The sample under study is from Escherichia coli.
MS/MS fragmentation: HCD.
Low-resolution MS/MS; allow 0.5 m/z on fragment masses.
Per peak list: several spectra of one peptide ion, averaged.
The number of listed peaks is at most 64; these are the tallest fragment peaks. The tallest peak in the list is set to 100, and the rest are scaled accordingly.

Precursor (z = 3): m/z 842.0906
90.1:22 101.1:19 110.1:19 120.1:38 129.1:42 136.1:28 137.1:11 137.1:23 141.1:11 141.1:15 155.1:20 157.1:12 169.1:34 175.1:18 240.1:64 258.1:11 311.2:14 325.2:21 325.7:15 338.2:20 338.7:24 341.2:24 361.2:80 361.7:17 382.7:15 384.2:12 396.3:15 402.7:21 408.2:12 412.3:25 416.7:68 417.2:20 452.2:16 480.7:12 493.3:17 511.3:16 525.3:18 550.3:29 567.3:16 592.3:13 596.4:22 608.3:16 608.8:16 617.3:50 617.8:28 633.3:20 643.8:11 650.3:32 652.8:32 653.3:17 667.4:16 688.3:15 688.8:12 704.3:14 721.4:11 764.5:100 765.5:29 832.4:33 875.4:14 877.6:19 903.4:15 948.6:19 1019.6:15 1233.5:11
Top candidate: GGGR[Carbamidomethyl]PDM[Carbamidomethyl]AQAGGTD[Carbamidomethyl]AAALPAALASVK, probability 0.15 / GGGR[Carbamidomethyl]PD[Carbamidomethyl]M[Carbamidomethyl]AQAGGTDAAALPAALASVK, probability 0.15 / [Carbamidomethyl]-GGGR[Carbamidomethyl]PDM[Carbamidomethyl]AQAGGTDAAALPAALASVK, probability 0.15 / HGLHTDASHRYERGVDPALQHK, probability 0.10
Fragment ions for the leading candidate:
129.1: y1-18